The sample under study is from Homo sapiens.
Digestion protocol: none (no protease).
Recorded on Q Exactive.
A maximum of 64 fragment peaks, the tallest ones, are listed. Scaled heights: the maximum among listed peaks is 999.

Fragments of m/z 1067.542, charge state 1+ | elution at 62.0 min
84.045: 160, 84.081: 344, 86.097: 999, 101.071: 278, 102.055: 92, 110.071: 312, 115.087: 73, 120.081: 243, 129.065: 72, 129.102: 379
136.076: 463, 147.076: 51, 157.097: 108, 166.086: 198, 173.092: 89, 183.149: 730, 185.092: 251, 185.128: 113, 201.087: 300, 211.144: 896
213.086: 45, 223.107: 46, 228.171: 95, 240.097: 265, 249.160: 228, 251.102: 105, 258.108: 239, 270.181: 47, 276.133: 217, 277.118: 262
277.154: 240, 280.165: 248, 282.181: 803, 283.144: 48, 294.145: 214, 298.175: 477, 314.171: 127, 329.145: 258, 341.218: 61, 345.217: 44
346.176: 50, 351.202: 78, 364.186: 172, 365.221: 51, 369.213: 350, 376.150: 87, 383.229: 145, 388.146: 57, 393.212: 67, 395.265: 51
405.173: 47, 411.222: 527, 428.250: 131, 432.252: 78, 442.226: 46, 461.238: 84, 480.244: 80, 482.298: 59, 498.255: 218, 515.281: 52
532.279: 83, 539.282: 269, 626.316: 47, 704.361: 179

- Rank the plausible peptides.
  * LYSPLAEQF (secure)

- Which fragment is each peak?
  Imm-L/I 86.097
int. PLA 282.181
int. PLAE 411.222
int. SPL 298.175
Imm-Y 136.076
int. SPLA 369.213
Imm-Q 101.071
int. PLAEQ 539.282
int. AEQ 329.145
int. SPL-H2O 280.165
Imm-F 120.081
b2 277.154
a2 249.160
y2-H2O 276.133
y2 294.145
y1 166.086
y6 704.361
b3 364.186
Imm-E-H2O 84.045
int. LAE 314.171
Imm-E 102.055
b4 461.238
y3-H2O 405.173
int. LAEQ 442.226

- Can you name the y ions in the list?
  y1, y2 and y6.

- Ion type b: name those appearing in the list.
  b2, b3 and b4.

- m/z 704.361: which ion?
  Ion y6 is the peak at m/z 704.361: the last 6 residues (PLAEQF), charge 1+.

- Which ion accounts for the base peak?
  It is Imm-L/I at m/z 86.097: the immonium ion of leucine or isoleucine.